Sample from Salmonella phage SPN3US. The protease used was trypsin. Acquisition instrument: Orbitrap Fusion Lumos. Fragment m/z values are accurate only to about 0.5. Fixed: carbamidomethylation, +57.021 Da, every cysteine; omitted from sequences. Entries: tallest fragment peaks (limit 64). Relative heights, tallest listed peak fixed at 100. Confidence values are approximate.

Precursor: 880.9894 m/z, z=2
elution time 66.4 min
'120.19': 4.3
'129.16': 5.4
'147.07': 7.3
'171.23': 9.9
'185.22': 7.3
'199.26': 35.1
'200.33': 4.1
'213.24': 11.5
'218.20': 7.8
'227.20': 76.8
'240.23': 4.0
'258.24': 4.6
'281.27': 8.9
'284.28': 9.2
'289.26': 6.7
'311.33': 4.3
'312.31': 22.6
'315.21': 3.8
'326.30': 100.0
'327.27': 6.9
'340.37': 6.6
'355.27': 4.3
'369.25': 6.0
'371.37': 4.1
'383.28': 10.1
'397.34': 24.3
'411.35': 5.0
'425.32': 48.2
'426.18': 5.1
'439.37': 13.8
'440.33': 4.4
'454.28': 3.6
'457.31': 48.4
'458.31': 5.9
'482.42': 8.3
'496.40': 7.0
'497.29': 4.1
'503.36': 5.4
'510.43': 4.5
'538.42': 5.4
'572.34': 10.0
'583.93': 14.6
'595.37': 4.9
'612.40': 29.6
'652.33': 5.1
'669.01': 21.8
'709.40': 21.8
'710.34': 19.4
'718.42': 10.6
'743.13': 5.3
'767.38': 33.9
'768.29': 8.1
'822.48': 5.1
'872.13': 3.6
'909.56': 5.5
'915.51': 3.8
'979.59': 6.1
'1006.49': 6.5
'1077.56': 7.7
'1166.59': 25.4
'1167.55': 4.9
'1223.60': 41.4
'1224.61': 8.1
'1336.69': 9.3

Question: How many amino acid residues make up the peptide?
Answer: 17 amino acid residues.

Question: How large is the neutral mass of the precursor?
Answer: The calculation (m/z − 1.00728) × 2 returns 1759.964 Da.

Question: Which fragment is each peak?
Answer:
147.07	y1
218.20	y2
289.26	y3
457.31	y5
572.34	y6
709.40	y7
822.48	y8
909.56	y9
1166.59	y11
583.93	y11++
1223.60	y12
612.40	y12++
1336.69	y13
669.01	y13++
718.42	y14++
227.20	b2
326.30	b3
425.32	b4
538.42	b5
129.16	y1-H2O
439.37	y5-H2O
199.26	a2
397.34	a4
510.43	a5
872.13	precursor-H2O++
426.18	b4 M+1
458.31	y5 M+1
1167.55	y11 M+1
1224.61	y12 M+1

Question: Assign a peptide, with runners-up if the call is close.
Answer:
#1 LLVVIGPCSIHDPAAAK (prob. 99%)

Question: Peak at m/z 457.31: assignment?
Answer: At m/z 457.31: y5, corresponding to the last 5 residues (PAAAK), charge 1+.

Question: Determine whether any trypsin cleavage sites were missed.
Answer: No, none.

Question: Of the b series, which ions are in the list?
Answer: b2, b3, b4 and b5.